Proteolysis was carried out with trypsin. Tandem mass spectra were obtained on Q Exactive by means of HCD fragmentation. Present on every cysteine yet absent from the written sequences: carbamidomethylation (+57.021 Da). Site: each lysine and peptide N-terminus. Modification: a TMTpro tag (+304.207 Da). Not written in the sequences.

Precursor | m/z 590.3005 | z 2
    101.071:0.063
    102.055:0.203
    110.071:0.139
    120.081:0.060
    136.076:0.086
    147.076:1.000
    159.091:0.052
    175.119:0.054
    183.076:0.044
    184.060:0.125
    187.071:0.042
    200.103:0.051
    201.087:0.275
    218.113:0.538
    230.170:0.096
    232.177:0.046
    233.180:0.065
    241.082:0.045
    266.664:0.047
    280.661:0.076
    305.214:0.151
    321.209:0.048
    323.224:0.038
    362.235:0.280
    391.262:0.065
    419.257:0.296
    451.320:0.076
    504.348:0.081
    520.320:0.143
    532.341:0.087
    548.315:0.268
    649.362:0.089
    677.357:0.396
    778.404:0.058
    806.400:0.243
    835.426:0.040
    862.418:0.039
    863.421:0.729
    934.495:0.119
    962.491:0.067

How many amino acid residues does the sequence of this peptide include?
Peptide length = 8 residues.

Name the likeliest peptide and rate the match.
GWEEGVAQ 99%

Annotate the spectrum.
101.071 imm(Q), 102.055 imm(E), 147.076 y1+, 159.091 imm(W), 187.071 internal EG, 200.103 y2-H2O+, 201.087 y2-NH3+, 218.113 y2+, 305.214 intact tag, 362.235 b1+, 520.320 a2+, 548.315 b2+, 649.362 a3+, 677.357 b3+, 778.404 a4+, 806.400 b4+, 835.426 a5+, 863.421 b5+, 934.495 a6+, 962.491 b6+